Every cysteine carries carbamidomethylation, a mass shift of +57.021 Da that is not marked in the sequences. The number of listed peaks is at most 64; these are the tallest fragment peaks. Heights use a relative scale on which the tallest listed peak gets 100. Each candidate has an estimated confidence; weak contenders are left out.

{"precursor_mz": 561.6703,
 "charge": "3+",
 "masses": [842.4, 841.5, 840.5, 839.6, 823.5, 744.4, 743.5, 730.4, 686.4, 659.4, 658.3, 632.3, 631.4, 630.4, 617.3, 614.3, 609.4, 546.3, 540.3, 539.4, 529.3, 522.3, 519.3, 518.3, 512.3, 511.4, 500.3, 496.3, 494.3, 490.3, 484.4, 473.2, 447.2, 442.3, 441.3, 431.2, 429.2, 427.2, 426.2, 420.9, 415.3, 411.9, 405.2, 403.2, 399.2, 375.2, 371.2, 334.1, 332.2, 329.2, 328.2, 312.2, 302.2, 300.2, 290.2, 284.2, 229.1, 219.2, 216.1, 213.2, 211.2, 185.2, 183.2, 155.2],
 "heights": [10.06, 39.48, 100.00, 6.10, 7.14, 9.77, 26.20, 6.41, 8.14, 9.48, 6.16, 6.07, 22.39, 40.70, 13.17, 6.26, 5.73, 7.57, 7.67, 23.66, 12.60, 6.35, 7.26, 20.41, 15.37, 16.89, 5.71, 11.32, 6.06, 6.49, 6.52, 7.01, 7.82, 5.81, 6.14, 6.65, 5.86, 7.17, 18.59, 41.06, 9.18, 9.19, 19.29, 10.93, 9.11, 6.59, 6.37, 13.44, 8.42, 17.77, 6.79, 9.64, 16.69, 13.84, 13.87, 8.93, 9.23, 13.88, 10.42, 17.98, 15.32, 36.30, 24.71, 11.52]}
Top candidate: LVLDAFALPLTNLFK[+8.0142]
Probability: 99%
Formula: C76[13C]6H131N15[15N]2O20 | Monoisotopic mass: 1681.9898 Da | Precursor error: -0.4 ppm | Intensity explained: 49% | From protein: Exportin-2 (CSE1L, P55060) | Residues: 175-189 | Measured neutral mass: 1681.989 Da | Order taken from the database: L1-V2, L3-D4, A5-F6
Marked peaks: 155.2: y1, 185.2: a2, 213.2: b2, 284.2: y2-18, 302.2: y2, 411.9: y7-18^2, 415.3: y3, 420.9: y7^2, 441.3: b4, 484.4: a5, 494.3: b5-18, 529.3: y4, 630.4: y5, 631.4: y5 iso1, 659.4: b6, 730.4: b7, 743.5: y6, 744.4: y6 iso1, 823.5: y7-17, 840.5: y7, 841.5: y7 iso1

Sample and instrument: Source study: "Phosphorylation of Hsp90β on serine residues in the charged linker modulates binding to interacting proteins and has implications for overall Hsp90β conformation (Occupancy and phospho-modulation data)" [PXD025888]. The biological source of the sample is Homo sapiens. The spectra were recorded on Orbitrap Fusion. Fragments were measured at unit resolution, so match them within 0.5 m/z.